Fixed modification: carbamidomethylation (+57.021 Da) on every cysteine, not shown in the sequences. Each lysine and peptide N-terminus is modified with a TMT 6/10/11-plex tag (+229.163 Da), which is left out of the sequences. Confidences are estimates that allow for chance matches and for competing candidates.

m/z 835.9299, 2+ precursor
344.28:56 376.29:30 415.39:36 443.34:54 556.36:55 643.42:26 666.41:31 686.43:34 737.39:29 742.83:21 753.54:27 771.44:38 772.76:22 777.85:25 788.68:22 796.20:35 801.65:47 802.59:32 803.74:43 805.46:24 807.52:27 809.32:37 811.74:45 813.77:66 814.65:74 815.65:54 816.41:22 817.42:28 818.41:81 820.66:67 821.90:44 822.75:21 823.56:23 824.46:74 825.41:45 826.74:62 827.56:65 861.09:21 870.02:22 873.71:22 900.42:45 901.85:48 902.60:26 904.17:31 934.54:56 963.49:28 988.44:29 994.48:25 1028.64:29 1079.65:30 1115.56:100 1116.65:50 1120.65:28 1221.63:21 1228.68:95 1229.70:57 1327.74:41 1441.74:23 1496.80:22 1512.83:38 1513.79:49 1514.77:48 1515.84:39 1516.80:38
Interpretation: NVLSQYWTMGSR (0.99)
PTMs: only the fixed ones
Elemental formula: C71[13C]4H116N19[15N]O21S
Cleavages seen: 9 of 11
Protein: Tyrosine-protein phosphatase non-receptor type 3 (PTPN3, P26045)
Organism: Homo sapiens
Neutral mass: 1669.845 Da
Order not fixed by the main ion series: M9-S11
Annotation: 737.39 is y6, 900.42 is y7, 1028.64 is y8, 1115.56 is y9, 1228.68 is y10, 1327.74 is y11, 344.28 is b1, 443.34 is b2, 556.36 is b3, 643.42 is b4, 771.44 is b5, 934.54 is b6, 1120.65 is b7, 1221.63 is b8, 1496.80 is b11, 753.54 is b5-H2O, 415.39 is a2, 826.74 is prec-H2O 2+, 1116.65 is y9 iso1, 1229.70 is y10 iso1

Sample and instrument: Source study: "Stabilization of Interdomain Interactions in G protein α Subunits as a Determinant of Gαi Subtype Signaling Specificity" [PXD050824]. Organism: Homo sapiens. enzyme=trypsin. The fragmentation method was CID, and the measurements were made on Orbitrap Fusion. Low-resolution MS/MS; allow 0.5 m/z on fragment masses.